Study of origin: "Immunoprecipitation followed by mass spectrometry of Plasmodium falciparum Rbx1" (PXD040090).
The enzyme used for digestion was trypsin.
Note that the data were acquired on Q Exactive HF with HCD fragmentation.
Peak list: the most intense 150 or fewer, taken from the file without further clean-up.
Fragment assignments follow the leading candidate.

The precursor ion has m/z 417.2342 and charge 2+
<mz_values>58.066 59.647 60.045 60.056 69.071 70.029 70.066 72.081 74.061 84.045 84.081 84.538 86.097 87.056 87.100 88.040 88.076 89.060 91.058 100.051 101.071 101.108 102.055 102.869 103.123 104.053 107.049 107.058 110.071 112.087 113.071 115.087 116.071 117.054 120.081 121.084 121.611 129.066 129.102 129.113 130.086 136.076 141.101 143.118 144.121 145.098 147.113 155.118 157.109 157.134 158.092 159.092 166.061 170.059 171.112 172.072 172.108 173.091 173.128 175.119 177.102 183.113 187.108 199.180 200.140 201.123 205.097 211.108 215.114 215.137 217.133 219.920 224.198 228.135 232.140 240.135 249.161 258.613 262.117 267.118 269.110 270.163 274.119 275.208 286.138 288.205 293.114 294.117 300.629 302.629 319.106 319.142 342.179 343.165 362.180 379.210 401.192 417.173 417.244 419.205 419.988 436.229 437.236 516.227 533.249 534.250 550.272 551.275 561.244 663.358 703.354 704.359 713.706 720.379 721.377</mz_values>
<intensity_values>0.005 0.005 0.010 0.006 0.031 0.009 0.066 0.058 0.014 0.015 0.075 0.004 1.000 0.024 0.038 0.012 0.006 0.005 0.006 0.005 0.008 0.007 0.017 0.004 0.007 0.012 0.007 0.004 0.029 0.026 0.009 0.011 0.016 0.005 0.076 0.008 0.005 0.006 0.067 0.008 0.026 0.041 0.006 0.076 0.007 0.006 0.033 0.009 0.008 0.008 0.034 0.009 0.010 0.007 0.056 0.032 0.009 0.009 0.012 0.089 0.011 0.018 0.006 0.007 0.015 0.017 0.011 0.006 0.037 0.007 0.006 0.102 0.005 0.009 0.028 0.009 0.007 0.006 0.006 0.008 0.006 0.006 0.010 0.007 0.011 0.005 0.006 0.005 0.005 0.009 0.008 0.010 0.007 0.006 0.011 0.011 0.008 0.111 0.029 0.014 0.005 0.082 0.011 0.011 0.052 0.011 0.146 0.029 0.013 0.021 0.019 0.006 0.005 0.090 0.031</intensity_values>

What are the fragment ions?
y_1+ +R 175.12
y_2+ +G 232.14
y_3+ +F 379.21
y_4+ +G 436.23
y_5+ +N 550.27
y_6+ +I 663.36
y_7+ +G 720.38
b_2+ +LG 171.11
y_1-H2O+ 157.11
y_1-NH3+ 158.09
y_2-NH3+ 215.11
y_3-NH3+ 362.18
y_4-NH3+ 419.21
y_5-NH3+ 533.25
y_7-NH3+ 703.35
a_2+ 143.12
internal-NG 172.07
internal-GF-CO 177.10
internal-IN-CO 200.14
internal-GF 205.10
internal-IN 228.14
internal-GFG 262.12
internal-NGF 319.14
internal-GING 342.18
imm(L/I) 86.10
imm(N) 87.06
imm(R-NH3) 112.09
imm(F) 120.08
imm(R) 129.11
imm(L/I) M+1 87.10
imm(F) M+1 121.08
a_2+ M+1 144.12
y_4+ M+1 437.24
y_5-NH3+ M+1 534.25
y_5+ M+1 551.28
y_7-NH3+ M+1 704.36
y_7+ M+1 721.38

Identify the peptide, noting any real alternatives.
LGINGFGR (0.99)